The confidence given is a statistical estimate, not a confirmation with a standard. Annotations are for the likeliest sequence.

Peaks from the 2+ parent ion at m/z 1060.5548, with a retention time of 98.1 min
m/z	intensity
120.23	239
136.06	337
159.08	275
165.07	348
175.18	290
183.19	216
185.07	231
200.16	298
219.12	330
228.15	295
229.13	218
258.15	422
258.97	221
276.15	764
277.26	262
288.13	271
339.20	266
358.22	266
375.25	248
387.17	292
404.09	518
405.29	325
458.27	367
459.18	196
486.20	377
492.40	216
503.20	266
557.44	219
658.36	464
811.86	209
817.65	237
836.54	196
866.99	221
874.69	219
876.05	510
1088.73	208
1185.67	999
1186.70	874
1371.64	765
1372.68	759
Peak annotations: y1 at 175.18; b2-H2O at 258.15; b2 at 276.15; y2 at 288.13; b3-NH3 at 387.17; b3 at 404.09; y4 at 458.27; b4-NH3 at 486.20; y9-H2O^2+ at 492.40; b4 at 503.20; y5 at 557.44; y6 at 658.36; y10 at 1088.73; y11 at 1185.67; y11 M+1 at 1186.70; y13 at 1371.64; y13 M+1 at 1372.68
Sequences that fit:
- FQQVFVGEPSVEDTVGILR [near certain]
Modifications: none
Formula: C96H150N24O30
Calculated monoisotopic mass: 2119.0950 Da
Bonds covered: 11 of 18
Protein: Chaperone protein ClpB (clpB, I7G296)
Organism: Mycolicibacterium smegmatis
Precursor neutral mass: 2119.095 Da
Order taken from the database: F1-Q2, F5-V6, G7-E8, S10-D13, G16-I17

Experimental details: Biological source: Mycolicibacterium smegmatis. Recorded for this sample: material: whole cells; medium: Middlebrook 7H9; time: mid-exponential phase (OD600 0.8); genotype: nagA deletion mutant. Digestion protease: trypsin. Which instrument? Orbitrap Fusion. Fragment masses are of low resolution, good to about 0.5 m/z.